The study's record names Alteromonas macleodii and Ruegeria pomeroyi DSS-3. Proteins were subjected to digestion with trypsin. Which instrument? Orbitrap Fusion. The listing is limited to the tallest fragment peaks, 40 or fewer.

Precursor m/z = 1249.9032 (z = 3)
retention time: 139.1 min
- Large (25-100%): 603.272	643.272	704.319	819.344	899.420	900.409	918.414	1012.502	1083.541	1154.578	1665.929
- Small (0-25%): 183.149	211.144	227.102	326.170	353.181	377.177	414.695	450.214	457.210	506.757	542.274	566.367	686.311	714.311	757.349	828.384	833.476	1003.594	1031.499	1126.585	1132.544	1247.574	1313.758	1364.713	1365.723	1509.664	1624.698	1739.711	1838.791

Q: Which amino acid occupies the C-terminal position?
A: D, that is, aspartate.

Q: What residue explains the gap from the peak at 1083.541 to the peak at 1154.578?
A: For a gap of 71.037, the match is alanine (A), with residue mass 71.037.

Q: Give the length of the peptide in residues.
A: 35 residues long.

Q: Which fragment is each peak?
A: 377.177 [y3+], 603.272 [y5+], 704.319 [y6+], 819.344 [y7+], 918.414 [y8+], 1031.499 [y9+], 1132.544 [y10+], 1247.574 [y11+], 1509.664 [y13+], 1624.698 [y14+], 1739.711 [y15+], 1838.791 [y16+], 686.311 [b6+], 757.349 [b7+], 828.384 [b8+], 414.695 [b8++], 899.420 [b9+], 450.214 [b9++], 1012.502 [b10+], 506.757 [b10++], 1083.541 [b11+], 542.274 [b11++], 1154.578 [b12+], 1364.713 [b14+], 900.409 [y8-H2O+], 1126.585 [a12+], 183.149 [int PI-CO], 211.144 [int PI], 227.102 [int PE], 457.210 [int PIMD], 643.272 [int PIMDAD], 1365.723 [b14+ M+1]

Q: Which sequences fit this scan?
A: REEAEAAAALAAPIMDADIVDDDFDTLVDTPESRD
Probability: 90%

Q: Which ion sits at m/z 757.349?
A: mz=757.349; ion=b7+; description=the first 7 residues (REEAEAA), charge 1+

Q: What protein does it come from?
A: DNA-directed RNA polymerase subunit beta' (rpoC, Q5LMQ6, Ruegeria pomeroyi), residues 1379 to 1413.

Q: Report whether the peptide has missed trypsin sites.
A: No cut occurred after R1 and R34, so the count is 2.